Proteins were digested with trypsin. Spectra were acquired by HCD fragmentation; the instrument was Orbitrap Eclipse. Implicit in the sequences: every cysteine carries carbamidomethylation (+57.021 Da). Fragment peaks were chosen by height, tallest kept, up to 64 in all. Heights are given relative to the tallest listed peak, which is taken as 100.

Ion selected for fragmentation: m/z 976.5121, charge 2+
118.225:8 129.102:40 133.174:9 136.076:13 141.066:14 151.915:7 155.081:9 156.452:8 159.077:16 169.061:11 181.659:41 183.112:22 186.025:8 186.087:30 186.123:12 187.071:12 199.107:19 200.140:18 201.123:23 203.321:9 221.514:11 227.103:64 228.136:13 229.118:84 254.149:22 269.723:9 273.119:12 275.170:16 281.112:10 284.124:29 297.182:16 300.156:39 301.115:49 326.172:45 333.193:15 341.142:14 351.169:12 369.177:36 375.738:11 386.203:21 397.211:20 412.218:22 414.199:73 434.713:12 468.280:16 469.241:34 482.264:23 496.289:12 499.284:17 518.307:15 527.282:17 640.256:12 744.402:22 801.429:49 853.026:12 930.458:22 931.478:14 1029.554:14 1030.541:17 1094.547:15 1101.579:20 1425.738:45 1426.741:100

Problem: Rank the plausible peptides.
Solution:
* LDANIPEVAVEGPEGKWK (prob. 99%)

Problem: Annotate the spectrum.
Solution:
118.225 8 none
129.102 40 y1-H2O
133.174 9 none
136.076 13 none
141.066 14 none
151.915 7 none
155.081 9 none
156.452 8 none
159.077 16 none
169.061 11 none
181.659 41 none
183.112 22 none
186.025 8 none
186.087 30 none
186.123 12 none
187.071 12 none
199.107 19 none
200.140 18 none
201.123 23 a2
203.321 9 none
221.514 11 none
227.103 64 none
228.136 13 none
229.118 84 b2
254.149 22 none
269.723 9 none
273.119 12 none
275.170 16 none
281.112 10 none
284.124 29 int. EGP
297.182 16 none
300.156 39 b3
301.115 49 int. DAN
326.172 45 int. PEV
333.193 15 y2
341.142 14 none
351.169 12 none
369.177 36 none
375.738 11 none
386.203 21 a4
397.211 20 int. PEVA
412.218 22 int. PEGK
414.199 73 b4
434.713 12 none
468.280 16 none
469.241 34 none
482.264 23 none
496.289 12 none
499.284 17 a5
518.307 15 y4
527.282 17 b5
640.256 12 none
744.402 22 y6
801.429 49 y7
853.026 12 none
930.458 22 y8
931.478 14 none
1029.554 14 none
1030.541 17 none
1094.547 15 none
1101.579 20 none
1425.738 45 y13
1426.741 100 none